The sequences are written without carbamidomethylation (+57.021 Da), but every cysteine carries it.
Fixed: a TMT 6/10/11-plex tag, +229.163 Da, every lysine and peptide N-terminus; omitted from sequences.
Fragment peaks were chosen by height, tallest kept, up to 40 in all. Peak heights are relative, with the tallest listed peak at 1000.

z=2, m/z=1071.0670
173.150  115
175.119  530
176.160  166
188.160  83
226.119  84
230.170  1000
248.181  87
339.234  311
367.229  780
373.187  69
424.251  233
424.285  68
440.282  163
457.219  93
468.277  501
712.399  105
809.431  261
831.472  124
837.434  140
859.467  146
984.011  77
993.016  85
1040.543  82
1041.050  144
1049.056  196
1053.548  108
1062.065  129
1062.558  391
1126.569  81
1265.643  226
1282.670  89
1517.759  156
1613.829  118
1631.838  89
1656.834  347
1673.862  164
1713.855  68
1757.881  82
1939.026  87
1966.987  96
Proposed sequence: HTPFFPGYRPQFYVR 90%
Formula: C102[13C]4H146N25[15N]O22; Precursor mass error: -0.7 ppm; Matched intensity: 73%; From protein: Elongation factor Tu (tuf, P33171); Organism: Synechococcus elongatus; Measured neutral mass: 2140.119 Da; Order not shown by the fragments: P3-F4, P6-R9, P10-V14
Fragment matches:
175.12: y1
226.12: internal PQ
230.17: intact tag
339.23: a1
367.23: b1
373.19: internal PQF
440.28: a2
468.28: b2
712.40: b4
809.43: y6
831.47: a5
837.43: y13++
859.47: b5
984.01: b14++
1062.07: p-H2O++
1062.56: p-NH3++
1265.64: y10-NH3
1282.67: y10
1656.83: y13-NH3
1673.86: y13
1757.88: y14-NH3

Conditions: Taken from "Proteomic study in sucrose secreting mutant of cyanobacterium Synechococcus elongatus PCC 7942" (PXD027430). Sample origin: Synechococcus elongatus PCC 7942 = FACHB-805. Recorded for this sample: strain: PCC 7942. Cleavage enzyme: trypsin. MS/MS acquired on Q Exactive HF.